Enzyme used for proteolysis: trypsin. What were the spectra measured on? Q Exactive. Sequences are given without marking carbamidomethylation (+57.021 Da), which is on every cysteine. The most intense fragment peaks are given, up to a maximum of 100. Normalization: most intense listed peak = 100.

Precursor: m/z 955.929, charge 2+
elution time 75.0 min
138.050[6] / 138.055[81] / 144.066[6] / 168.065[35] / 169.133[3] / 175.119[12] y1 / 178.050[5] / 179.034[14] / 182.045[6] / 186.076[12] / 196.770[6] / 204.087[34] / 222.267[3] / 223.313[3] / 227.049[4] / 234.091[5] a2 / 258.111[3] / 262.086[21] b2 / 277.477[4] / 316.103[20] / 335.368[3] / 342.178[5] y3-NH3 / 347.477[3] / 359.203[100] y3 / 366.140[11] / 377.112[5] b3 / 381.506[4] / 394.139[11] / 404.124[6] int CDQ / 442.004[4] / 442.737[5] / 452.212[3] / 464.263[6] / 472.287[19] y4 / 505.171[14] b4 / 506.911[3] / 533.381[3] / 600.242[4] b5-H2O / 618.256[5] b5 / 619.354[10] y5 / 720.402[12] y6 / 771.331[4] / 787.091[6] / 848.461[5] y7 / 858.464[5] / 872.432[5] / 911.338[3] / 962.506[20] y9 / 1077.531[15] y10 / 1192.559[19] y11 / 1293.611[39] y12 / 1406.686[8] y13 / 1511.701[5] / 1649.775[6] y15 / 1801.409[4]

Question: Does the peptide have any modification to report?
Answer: No, none.

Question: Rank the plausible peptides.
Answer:
1) TCDQLTDDGGQTFIPSR (99%)